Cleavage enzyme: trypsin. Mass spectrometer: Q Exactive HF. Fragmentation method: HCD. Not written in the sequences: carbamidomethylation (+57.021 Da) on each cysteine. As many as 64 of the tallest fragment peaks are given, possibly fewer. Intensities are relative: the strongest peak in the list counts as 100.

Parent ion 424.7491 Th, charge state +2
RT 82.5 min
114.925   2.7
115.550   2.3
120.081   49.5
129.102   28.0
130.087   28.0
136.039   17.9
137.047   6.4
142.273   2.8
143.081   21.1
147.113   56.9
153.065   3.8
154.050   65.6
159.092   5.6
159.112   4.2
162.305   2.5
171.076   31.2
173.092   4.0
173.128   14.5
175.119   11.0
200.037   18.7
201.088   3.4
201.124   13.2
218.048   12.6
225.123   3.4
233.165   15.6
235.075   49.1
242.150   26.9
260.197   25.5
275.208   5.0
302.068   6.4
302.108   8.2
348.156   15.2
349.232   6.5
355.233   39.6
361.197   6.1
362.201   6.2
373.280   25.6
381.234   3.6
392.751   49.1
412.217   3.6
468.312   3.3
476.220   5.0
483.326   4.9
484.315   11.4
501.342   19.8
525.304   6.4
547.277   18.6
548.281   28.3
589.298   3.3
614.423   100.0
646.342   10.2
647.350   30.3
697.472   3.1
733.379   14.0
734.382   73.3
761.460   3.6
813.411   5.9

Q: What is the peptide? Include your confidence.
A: {"SM[Oxidation]LQLLK": "very high, 99%"}

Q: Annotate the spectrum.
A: 147.113 = y1, 260.197 = y2, 373.280 = y3, 501.342 = y4, 614.423 = y5, 761.460 = y6, 381.234 = y6++, 235.075 = b2, 348.156 = b3, 476.220 = b4, 589.298 = b5, 129.102 = y1-H2O, 130.087 = y1-NH3, 483.326 = y4-H2O, 484.315 = y4-NH3, 349.232 = y6-CH4SO++, 171.076 = b2-CH4SO, 412.217 = b4-CH4SO, 525.304 = b5-CH4SO, 392.751 = p-CH4SO++, 355.233 = int LQL

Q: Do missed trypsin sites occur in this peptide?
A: No.

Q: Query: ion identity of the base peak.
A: m/z 614.423 represents y5, namely the last 5 residues (LQLLK), charge 1+.

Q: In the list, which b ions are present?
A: b2, b3, b4 and b5.

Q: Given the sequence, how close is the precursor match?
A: The error is -0.1 ppm relative to the theoretical m/z of 424.7491.